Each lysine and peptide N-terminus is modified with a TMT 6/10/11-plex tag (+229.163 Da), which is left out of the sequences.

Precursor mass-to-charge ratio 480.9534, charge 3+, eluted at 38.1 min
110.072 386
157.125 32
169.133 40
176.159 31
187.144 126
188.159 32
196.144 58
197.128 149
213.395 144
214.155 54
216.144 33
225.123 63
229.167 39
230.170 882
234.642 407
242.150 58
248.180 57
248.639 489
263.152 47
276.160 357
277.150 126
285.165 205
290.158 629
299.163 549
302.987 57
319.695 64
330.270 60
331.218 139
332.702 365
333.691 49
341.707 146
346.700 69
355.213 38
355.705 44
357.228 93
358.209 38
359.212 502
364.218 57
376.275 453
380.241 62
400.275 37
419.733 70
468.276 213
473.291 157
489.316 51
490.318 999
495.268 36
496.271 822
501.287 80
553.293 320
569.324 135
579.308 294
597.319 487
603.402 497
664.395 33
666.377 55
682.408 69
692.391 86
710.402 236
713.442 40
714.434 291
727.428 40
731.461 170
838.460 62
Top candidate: EHTLQINK
Estimated confidence: firm
PTMs: only the fixed ones
Molecular formula: C58[13C]8H111N15[15N]2O18
Monoisotopic mass: 1439.8502 Da
Matched intensity: 69%
Observed mass: 1439.838 Da
Order not shown by the fragments: none
Assigned peaks: immonium H (110.072) | int. LQ-CO (214.155) | intact tag (230.170) | int. LQ (242.150) | b2++ (248.639) | b3-H2O++ (290.158) | b3++ (299.163) | a1 (331.218) | b4-H2O++ (346.700) | b4++ (355.705) | b1 (359.212) | y1 (376.275) | b5++ (419.733) | a2 (468.276) | y2 (490.318) | b2 (496.271) | a3 (569.324) | b3-H2O (579.308) | b3 (597.319) | y3 (603.402) | a4 (682.408) | b4-H2O (692.391) | b4 (710.402) | y4-NH3 (714.434) | y4 (731.461) | b5 (838.460)

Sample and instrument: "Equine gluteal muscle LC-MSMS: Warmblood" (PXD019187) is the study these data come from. The biological source of the sample is Equus caballus. Sample conditions: strain: Warmblood; material: gluteus medius muscle; mixed groups: myofibrillar myopathy and control horses in one TMT10 set; extract: RIPA buffer protein extract, tryptic peptides. Enzyme: trypsin. MS/MS acquired on Q Exactive HF.